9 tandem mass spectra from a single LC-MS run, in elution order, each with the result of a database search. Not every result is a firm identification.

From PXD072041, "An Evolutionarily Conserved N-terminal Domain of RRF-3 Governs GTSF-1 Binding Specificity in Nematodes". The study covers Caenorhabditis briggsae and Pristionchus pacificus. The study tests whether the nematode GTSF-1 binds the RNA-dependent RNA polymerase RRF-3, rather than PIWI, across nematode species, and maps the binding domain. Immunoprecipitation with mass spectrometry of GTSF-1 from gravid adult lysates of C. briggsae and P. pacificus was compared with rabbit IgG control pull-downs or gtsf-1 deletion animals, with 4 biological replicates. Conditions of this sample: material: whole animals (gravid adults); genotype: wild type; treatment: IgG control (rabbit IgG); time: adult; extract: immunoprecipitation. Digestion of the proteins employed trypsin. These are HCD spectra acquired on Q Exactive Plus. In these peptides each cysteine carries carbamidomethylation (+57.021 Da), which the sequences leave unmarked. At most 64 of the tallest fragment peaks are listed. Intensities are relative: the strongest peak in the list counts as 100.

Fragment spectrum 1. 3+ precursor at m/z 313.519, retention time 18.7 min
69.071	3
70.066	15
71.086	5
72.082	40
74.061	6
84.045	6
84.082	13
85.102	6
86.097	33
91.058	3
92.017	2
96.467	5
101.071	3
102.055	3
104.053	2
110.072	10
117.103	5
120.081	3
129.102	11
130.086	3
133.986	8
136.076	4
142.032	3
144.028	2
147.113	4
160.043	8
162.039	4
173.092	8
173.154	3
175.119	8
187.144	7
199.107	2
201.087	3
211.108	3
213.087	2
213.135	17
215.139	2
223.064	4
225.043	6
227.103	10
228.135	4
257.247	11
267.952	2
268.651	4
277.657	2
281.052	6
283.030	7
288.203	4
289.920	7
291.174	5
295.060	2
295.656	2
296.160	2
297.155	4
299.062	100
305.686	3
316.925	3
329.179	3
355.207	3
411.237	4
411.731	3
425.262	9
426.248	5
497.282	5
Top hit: VQTLAAAHK
Conf.: 0.70
Fragment assignments: [(72.08, "immonium V"), (74.06, "y1++"), (84.05, "immonium Q-NH3"), (84.08, "immonium K-NH3"), (86.10, "immonium L/I"), (101.07, "immonium Q"), (110.07, "immonium H"), (129.10, "y1-H2O+"), (130.09, "y1-NH3+"), (147.11, "y1+"), (211.11, "b2-NH3+"), (228.14, "b2+"), (305.69, "y6++"), (329.18, "b3+"), (355.21, "y3+"), (411.24, "y8-H2O++"), (411.73, "y8-NH3++"), (426.25, "y4+"), (497.28, "y5+")]

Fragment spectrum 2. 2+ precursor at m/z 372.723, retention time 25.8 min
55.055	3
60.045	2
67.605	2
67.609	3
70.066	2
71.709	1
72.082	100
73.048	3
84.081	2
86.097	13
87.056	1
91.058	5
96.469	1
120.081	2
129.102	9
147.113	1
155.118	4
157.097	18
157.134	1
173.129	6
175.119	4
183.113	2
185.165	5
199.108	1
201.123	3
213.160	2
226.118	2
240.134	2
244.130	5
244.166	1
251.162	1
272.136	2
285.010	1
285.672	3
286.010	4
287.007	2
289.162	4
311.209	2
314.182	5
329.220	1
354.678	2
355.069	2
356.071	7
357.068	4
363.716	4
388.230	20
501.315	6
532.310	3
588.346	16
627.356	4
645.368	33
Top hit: VGSIVNR
Conf.: 0.95
Mods: none | Formula: C31H57N11O10 | Bond coverage: 6 of 6 | Protein: Small ribosomal subunit protein eS4 (WBGene00272273, A0A2A6B4I6) | Organism: Pristionchus pacificus
Fragment assignments: [(60.05, "immonium S"), (72.08, "immonium V"), (86.10, "immonium L/I"), (87.06, "immonium N"), (129.10, "a2+"), (157.10, "b2+"), (173.13, "SI-CO internal"), (175.12, "y1+"), (183.11, "SI-H2O internal"), (185.17, "IV-CO internal"), (201.12, "SI internal"), (213.16, "IV internal"), (226.12, "b3-H2O+"), (244.13, "b3+"), (251.16, "y4++"), (272.14, "y2-NH3+"), (285.67, "y5-H2O++"), (289.16, "y2+"), (314.18, "y6-H2O++"), (363.72, "prec-H2O++"), (388.23, "y3+"), (501.32, "y4+"), (588.35, "y5+"), (627.36, "y6-H2O+"), (645.37, "y6+")]

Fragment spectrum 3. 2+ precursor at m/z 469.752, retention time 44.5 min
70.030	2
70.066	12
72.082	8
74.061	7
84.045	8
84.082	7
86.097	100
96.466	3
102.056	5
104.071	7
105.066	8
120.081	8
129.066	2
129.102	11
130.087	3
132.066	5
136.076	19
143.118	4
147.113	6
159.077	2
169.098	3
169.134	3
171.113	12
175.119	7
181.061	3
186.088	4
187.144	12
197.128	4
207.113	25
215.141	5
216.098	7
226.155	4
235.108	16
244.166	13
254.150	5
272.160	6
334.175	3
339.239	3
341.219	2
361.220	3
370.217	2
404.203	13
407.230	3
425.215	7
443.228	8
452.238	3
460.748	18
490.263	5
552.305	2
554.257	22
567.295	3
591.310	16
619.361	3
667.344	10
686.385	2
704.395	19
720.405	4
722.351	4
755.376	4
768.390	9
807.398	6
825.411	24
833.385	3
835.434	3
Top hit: IGTIESYR
Conf.: 0.90
Mods: none | Formula: C41H67N11O14 | Bond coverage: 6 of 7
Fragment assignments: [(74.06, "immonium T"), (84.05, "immonium E-H2O"), (86.10, "immonium L/I"), (102.06, "immonium E"), (136.08, "immonium Y"), (143.12, "a2+"), (159.08, "GT internal"), (171.11, "b2+"), (175.12, "y1+"), (187.14, "TI-CO internal"), (197.13, "TI-H2O internal"), (215.14, "TI internal"), (244.17, "a3+"), (254.15, "b3-H2O+"), (272.16, "b3+"), (334.18, "y5++"), (404.20, "y7-H2O++"), (425.22, "y3+"), (460.75, "prec-H2O++"), (554.26, "y4+"), (667.34, "y5+"), (768.39, "y6+"), (807.40, "y7-H2O+"), (825.41, "y7+")]

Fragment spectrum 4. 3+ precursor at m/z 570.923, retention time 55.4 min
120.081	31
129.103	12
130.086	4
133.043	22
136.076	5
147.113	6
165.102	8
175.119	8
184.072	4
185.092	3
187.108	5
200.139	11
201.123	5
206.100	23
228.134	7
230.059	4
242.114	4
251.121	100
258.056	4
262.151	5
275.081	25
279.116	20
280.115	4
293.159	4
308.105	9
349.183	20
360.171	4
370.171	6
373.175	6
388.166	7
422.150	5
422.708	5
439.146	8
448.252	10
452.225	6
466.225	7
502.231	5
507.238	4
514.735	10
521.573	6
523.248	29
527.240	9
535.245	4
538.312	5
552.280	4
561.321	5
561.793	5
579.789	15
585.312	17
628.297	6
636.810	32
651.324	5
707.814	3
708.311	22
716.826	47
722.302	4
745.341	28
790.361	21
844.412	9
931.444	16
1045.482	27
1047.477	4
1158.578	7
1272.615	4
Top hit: unassigned

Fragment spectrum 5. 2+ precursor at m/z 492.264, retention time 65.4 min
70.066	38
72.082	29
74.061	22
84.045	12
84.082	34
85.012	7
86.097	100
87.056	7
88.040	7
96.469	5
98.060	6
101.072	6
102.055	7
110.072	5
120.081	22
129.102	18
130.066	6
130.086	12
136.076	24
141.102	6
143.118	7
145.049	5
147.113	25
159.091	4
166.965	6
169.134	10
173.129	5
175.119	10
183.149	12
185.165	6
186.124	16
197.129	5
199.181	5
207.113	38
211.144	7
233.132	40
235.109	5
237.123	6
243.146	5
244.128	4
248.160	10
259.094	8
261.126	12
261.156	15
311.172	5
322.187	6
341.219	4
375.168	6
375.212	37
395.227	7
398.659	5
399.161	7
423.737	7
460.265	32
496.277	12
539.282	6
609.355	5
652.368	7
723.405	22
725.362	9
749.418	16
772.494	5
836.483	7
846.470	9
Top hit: M[+15.9949]LNITFTK
Conf.: 0.95
Mods: oxidation on M1 | Formula: C44H74N10O13S | Bond coverage: 7 of 7 | Protein: Uncharacterized protein (WBGene00282326, A0A8R1Z6F4) | Organism: Pristionchus pacificus
Fragment assignments: [(74.06, "immonium T"), (84.08, "immonium K-NH3"), (86.10, "immonium L/I"), (87.06, "immonium N"), (120.08, "immonium F"), (129.10, "y1-H2O+"), (130.09, "y1-NH3+"), (147.11, "y1+"), (197.13, "b2-CH4SO+"), (233.13, "a2+"), (248.16, "y2+"), (261.13, "b2+"), (311.17, "b3-CH4SO+"), (341.22, "LNI internal"), (375.17, "b3+"), (395.23, "y3+"), (460.27, "prec-CH4SO++"), (496.28, "y4+"), (609.36, "y5+"), (723.41, "y6+"), (836.48, "y7+")]

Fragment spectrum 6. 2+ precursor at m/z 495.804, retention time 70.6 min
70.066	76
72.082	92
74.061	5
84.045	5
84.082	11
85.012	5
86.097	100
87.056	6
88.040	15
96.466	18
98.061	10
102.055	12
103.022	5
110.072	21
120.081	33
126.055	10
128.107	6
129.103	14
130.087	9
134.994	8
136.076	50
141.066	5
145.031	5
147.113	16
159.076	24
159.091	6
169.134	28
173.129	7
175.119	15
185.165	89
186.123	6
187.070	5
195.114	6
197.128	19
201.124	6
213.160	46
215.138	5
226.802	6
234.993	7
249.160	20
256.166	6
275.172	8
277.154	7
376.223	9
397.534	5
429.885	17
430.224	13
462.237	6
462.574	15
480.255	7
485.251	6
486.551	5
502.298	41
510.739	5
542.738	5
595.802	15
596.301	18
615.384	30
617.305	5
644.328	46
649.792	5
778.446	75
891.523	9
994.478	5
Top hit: VIYIGGIGAK
Conf.: 0.90
Mods: none | Formula: C47H79N11O12 | Bond coverage: 6 of 9
Fragment assignments: [(72.08, "immonium V"), (84.08, "immonium K-NH3"), (86.10, "immonium L/I"), (129.10, "y1-H2O+"), (130.09, "y1-NH3+"), (136.08, "immonium Y"), (147.11, "y1+"), (185.17, "a2+"), (201.12, "y2-NH3+"), (213.16, "b2+"), (249.16, "IY-CO internal"), (275.17, "y3+"), (277.15, "IY internal"), (376.22, "b3+"), (502.30, "y6+"), (615.38, "y7+"), (778.45, "y8+"), (891.52, "y9+")]

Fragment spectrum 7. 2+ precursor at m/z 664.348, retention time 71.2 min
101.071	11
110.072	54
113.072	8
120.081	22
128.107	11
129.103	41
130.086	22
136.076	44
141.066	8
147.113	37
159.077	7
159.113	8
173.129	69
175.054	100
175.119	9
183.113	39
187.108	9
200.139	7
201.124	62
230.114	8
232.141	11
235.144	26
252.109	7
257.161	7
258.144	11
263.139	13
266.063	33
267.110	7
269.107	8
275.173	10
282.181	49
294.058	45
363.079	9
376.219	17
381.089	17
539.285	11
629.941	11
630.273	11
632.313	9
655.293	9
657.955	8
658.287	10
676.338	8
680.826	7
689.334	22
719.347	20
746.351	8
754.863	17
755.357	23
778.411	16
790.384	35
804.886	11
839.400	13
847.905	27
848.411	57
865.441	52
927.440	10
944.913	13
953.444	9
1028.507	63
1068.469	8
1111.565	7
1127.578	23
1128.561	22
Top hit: VTVYSINEQFK
Conf.: 0.85
Mods: none | Formula: C61H94N14O19 | Bond coverage: 5 of 10
Fragment assignments: [(101.07, "immonium Q"), (120.08, "immonium F"), (129.10, "y1-H2O+"), (130.09, "y1-NH3+"), (136.08, "immonium Y"), (147.11, "y1+"), (173.13, "a2+"), (183.11, "b2-H2O+"), (201.12, "b2+"), (282.18, "b3-H2O+"), (778.41, "y6+"), (848.41, "y7-NH3+"), (865.44, "y7+"), (1028.51, "y8+"), (1127.58, "y9+")]

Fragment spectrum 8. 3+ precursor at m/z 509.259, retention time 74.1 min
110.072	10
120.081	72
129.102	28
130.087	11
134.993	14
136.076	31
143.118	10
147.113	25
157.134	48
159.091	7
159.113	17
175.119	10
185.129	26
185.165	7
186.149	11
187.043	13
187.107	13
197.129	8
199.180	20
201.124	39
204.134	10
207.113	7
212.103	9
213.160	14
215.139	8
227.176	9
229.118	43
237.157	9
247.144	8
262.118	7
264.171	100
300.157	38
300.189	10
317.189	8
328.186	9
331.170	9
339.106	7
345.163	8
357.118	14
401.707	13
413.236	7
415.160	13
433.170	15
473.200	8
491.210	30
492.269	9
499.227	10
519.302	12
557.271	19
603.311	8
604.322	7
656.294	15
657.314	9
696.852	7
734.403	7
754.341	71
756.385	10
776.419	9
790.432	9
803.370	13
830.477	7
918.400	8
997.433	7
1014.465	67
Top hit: LADLVPNFADEHGK
Conf.: 0.95
Mods: none | Formula: C68H104N18O22 | Bond coverage: 7 of 13 | Protein: Ran-3 (WBGene00112149, A0A2A6B9D4) | Organism: Pristionchus pacificus
Fragment assignments: [(110.07, "immonium H"), (120.08, "immonium F"), (129.10, "y1-H2O+"), (130.09, "y1-NH3+"), (147.11, "y1+"), (157.13, "a2+"), (185.13, "b2+"), (187.11, "y2-NH3+"), (204.13, "y2+"), (300.16, "b3+"), (328.19, "DLV internal"), (413.24, "b4+"), (499.23, "y9-NH3++"), (557.27, "y10++"), (803.37, "y7+"), (997.43, "y9-NH3+"), (1014.47, "y9+")]

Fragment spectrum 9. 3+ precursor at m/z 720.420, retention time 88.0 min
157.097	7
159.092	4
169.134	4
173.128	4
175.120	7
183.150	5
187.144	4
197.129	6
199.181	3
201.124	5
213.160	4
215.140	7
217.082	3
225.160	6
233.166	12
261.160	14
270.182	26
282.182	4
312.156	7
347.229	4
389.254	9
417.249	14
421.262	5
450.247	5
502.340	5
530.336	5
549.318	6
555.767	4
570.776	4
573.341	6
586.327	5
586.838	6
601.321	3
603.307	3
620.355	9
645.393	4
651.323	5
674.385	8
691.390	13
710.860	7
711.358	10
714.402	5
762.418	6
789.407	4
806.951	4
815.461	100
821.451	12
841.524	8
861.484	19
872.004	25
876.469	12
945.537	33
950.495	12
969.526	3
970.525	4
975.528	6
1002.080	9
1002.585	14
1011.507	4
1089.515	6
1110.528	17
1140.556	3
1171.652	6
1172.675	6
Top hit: GVIFLPQRPYFPVGQLSLK
Conf.: 0.90
Mods: none | Formula: C105H163N25O24 | Bond coverage: 7 of 18 | Protein: Pmp-5 (WBGene00091666, A0A454XJY7) | Organism: Pristionchus pacificus
Fragment assignments: [(157.10, "b2+"), (169.13, "PV-CO internal"), (173.13, "LS-CO internal"), (197.13, "PV internal"), (201.12, "LS internal"), (213.16, "VI internal"), (233.17, "IF-CO internal"), (261.16, "IF internal"), (270.18, "b3+"), (347.23, "y3+"), (389.25, "a4+"), (417.25, "b4+"), (421.26, "y8++"), (502.34, "a5+"), (530.34, "b5+"), (645.39, "y6+"), (789.41, "PQRPYF internal"), (806.95, "y14-NH3++"), (815.46, "y14++"), (841.52, "y8+"), (872.00, "y15++"), (945.54, "y16++"), (1002.08, "y17++"), (1002.59, "y17++ 13C")]